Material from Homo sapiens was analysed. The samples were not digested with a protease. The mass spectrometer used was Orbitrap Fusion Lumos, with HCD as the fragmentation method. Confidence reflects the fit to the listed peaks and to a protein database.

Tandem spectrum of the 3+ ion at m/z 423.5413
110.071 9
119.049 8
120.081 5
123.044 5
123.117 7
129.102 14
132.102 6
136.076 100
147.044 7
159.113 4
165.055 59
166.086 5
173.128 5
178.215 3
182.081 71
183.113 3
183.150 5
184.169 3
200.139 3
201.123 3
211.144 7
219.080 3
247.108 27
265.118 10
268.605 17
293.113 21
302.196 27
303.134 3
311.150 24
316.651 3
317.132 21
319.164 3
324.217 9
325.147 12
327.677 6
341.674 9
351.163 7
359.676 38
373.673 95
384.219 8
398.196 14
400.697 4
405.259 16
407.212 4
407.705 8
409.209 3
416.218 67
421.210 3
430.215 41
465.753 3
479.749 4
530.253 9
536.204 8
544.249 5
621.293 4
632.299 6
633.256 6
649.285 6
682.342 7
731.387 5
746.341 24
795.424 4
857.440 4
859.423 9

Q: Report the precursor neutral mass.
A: From (m/z − 1.00728) × 3 we get 1267.602 Da.

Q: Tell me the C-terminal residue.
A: Tyrosine, Y.

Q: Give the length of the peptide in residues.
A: Length: 10 residues.

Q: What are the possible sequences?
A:
* LPHM[Oxidation]HNIVEY: 99%

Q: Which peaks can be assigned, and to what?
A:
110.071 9 H immonium
119.049 8 unknown
120.081 5 unknown
123.044 5 unknown
123.117 7 unknown
129.102 14 unknown
132.102 6 unknown
136.076 100 Y immonium
147.044 7 unknown
159.113 4 unknown
165.055 59 unknown
166.086 5 unknown
173.128 5 unknown
178.215 3 unknown
182.081 71 y1
183.113 3 unknown
183.150 5 a2
184.169 3 unknown
200.139 3 unknown
201.123 3 unknown
211.144 7 b2
219.080 3 unknown
247.108 27 unknown
265.118 10 unknown
268.605 17 unknown
293.113 21 y2-H2O
302.196 27 unknown
303.134 3 unknown
311.150 24 unknown
316.651 3 b5²⁺
317.132 21 unknown
319.164 3 unknown
324.217 9 unknown
325.147 12 unknown
327.677 6 unknown
341.674 9 unknown
351.163 7 unknown
359.676 38 unknown
373.673 95 b6²⁺
384.219 8 unknown
398.196 14 unknown
400.697 4 unknown
405.259 16 unknown
407.212 4 unknown
407.705 8 unknown
409.209 3 unknown
416.218 67 unknown
421.210 3 b7-H2O²⁺
430.215 41 b7²⁺
465.753 3 unknown
479.749 4 b8²⁺
530.253 9 unknown
536.204 8 internal-HM[Oxidation]HN
544.249 5 unknown
621.293 4 unknown
632.299 6 b5
633.256 6 internal-PHM[Oxidation]HN
649.285 6 unknown
682.342 7 b6-CH4SO
731.387 5 unknown
746.341 24 b6
795.424 4 b7-CH4SO
857.440 4 unknown
859.423 9 b7